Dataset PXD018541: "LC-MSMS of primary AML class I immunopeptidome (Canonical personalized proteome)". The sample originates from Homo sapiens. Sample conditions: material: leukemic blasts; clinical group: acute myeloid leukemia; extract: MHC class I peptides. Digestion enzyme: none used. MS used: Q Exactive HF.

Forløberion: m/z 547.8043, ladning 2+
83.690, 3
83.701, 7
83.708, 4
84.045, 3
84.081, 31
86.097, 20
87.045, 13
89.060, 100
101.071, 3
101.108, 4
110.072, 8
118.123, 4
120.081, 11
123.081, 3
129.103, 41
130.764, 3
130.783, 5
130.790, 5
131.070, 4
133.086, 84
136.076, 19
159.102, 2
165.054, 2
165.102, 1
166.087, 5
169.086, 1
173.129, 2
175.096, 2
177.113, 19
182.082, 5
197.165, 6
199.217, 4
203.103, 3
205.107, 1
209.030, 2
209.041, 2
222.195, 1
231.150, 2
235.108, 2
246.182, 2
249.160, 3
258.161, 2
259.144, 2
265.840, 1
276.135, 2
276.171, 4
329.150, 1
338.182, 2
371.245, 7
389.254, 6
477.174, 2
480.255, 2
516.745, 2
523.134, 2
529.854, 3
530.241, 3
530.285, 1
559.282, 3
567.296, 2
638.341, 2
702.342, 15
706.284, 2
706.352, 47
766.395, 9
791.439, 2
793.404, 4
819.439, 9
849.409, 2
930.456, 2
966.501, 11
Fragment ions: E-H2O immonium = 84.045, K-NH3 immonium = 84.081, L/I immonium = 86.097, a1 = 101.108, F immonium = 120.081, y1 = 166.087, b2-H2O = 258.161, b2-NH3 = 259.144, b2 = 276.171, b3-H2O = 371.245, b3 = 389.254, y4 = 480.255, y6 = 706.352, y7 = 819.439, y8 = 966.501
Call: KFIPESARF
Assignment confidence: 99%
Modified residues: none | Elemental formula: C52H79N13O13 | Theoretical neutral mass: 1093.5920 Da | Precursor mass error: +1.8 ppm | Backbone bonds with an ion: 5 of 8 | Protein: Putative transporter SVOPL (SVOPL, Q8N434) | Protein positions: 220-228 | Organism: Homo sapiens | Order taken from the database: P4-E5, S6-R8